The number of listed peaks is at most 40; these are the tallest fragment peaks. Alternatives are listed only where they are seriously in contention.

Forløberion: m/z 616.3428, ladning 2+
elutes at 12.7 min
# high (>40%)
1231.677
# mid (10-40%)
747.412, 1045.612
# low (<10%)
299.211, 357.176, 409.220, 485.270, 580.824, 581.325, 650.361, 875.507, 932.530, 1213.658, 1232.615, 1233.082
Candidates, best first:
1. ADIGKPQIAYR 99%
Chemical formula: C55H90N16O16
Calculated mass: 1230.6721 Da
Matched intensity: 95%
Backbone bonds with an ion: 7 of 10
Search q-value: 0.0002
Order not shown by the fragments: Q7-I8, A9-R11
Fragment matches:
mz,ion
1231.677,precursor
747.412,y6
1045.612,y9
932.530,y8
875.507,y7
581.325,y10²⁺+i
485.270,b5
580.824,y10²⁺
409.220,y3
357.176,b4
650.361,y5

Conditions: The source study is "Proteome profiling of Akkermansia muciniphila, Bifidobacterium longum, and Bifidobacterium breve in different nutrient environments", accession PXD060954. Taxonomy: Akkermansia muciniphila ATCC BAA-835. Conditions of this sample: strain: ATCC BAA-835; treatment: monoculture; medium: BHI base medium; material: cell pellet; time: 24 h. The peptides result from digestion with trypsin. Acquired on timsTOF Pro.